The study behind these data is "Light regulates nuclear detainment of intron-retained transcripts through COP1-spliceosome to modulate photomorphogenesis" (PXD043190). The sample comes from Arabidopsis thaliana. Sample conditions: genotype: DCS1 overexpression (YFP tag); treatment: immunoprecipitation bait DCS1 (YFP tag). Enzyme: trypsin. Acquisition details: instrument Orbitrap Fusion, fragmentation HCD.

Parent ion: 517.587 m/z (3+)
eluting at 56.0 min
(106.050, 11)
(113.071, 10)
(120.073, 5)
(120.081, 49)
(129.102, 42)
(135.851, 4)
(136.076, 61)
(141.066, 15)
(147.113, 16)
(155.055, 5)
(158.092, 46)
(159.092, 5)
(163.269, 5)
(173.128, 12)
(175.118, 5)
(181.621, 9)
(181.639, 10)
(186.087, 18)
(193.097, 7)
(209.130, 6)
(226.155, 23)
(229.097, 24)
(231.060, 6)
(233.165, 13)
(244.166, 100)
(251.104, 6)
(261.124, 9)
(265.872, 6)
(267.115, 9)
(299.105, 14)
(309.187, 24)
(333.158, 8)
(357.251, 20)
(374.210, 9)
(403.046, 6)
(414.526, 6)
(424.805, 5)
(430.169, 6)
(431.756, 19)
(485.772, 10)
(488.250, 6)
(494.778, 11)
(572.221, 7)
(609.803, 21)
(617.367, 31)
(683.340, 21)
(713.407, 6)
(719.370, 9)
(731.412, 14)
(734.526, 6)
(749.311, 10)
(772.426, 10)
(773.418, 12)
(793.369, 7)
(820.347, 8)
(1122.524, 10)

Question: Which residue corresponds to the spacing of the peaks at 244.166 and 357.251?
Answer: Peak-to-peak difference 113.085; matches leucine or isoleucine (L/I), residue mass 113.084.

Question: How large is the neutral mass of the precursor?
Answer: The value is 1549.739 Da, the product of (m/z − 1.00728) and 3.

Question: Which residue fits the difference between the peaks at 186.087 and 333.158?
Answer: Gap of 147.071 observed, consistent with residue mass 147.068 for phenylalanine (F).

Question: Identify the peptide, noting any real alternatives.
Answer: {"NAFDDEKNPYLPK": "99%"}

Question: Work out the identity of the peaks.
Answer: y2 (244.166), immonium Y (136.076), immonium F (120.081), a2 (158.092), y1-H2O (129.102), y5 (617.367), y5^2 (309.187), y2-H2O (226.155), y11^2 (683.340), y10^2 (609.803), y3 (357.251), b2 (186.087), y1 (147.113), y6 (731.412), y8^2 (494.778), y8-H2O^2 (485.772), internal-PY (261.124), internal-PYL (374.210), b7 (820.347), b3 (333.158), internal-DD (231.060), b4-H2O (430.169), internal-NPYL (488.250)

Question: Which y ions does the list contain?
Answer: y1, y2, y3, y5, y6, y8, y10 and y11.

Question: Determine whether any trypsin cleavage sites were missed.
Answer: Cleavage was missed after K7, for a total of 1.